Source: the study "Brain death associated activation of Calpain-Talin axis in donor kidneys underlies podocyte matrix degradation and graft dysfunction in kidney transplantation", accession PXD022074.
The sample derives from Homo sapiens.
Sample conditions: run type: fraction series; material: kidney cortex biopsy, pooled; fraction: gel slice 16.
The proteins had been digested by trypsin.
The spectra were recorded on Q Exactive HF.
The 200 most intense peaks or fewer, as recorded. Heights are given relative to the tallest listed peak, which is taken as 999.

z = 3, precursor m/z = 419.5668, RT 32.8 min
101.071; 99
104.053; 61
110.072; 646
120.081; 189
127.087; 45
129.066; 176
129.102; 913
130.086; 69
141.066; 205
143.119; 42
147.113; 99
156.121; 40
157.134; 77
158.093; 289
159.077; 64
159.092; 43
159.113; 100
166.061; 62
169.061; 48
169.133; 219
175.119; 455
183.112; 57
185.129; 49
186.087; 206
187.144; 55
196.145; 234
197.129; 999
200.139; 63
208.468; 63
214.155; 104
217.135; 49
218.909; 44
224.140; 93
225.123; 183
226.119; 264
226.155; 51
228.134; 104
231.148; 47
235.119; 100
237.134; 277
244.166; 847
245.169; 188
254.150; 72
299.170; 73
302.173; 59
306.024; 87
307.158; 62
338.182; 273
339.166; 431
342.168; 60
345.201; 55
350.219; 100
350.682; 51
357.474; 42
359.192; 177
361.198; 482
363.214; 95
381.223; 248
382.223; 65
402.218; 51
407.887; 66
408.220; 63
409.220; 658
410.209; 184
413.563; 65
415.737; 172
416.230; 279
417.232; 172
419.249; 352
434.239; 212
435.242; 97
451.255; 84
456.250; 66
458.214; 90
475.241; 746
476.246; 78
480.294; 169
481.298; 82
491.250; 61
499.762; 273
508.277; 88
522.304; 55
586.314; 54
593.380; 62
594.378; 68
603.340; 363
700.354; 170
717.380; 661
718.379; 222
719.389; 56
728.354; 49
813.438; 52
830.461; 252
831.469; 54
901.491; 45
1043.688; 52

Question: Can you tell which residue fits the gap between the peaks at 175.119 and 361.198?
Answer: They sit 186.079 apart, and that matches tryptophan (W) (residue mass 186.079).

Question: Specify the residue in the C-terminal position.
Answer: Arginine, R.

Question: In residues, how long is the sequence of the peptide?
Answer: The peptide is 10 residues long.

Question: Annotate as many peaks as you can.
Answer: 175.12 -> y1+, 361.20 -> y2+, 475.24 -> y3+, 603.34 -> y4+, 302.17 -> y4++, 717.38 -> y5+, 359.19 -> y5++, 830.46 -> y6+, 415.74 -> y6++, 901.49 -> y7+, 451.26 -> y7++, 508.28 -> y8++, 158.09 -> y1-NH3+, 458.21 -> y3-NH3+, 586.31 -> y4-NH3+, 700.35 -> y5-NH3+, 350.68 -> y5-NH3++, 813.44 -> y6-NH3+, 499.76 -> y8-NH3++, 224.14 -> b2-H2O+, 225.12 -> b2-NH3+, 338.18 -> b3-H2O+, 339.17 -> b3-NH3+, 409.22 -> b4-H2O+, 410.21 -> b4-NH3+, 522.30 -> b5-H2O+, 101.07 -> a1+, 214.16 -> a2+, 413.56 -> precursor-H2O+++, 157.13 -> int(AL-CO), 185.13 -> int(AL), 186.09 -> int(NA), 200.14 -> int(LN-CO), 228.13 -> int(LN), 299.17 -> int(LNA), 159.09 -> imm W, 476.25 -> y3+ M+1, 718.38 -> y5+ M+1, 719.39 -> y5+ M+2, 831.47 -> y6+ M+1

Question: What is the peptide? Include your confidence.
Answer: QLNALNKNWR
Reliability: 0.99
Probably mixed in: KFGTINIVHPK, charge 3, m/z 418.58; its peaks: 147.11 -> y1+, 244.17 -> y2+, 381.22 -> y3+, 434.24 -> b4+, 480.29 -> y4+, 593.38 -> y5+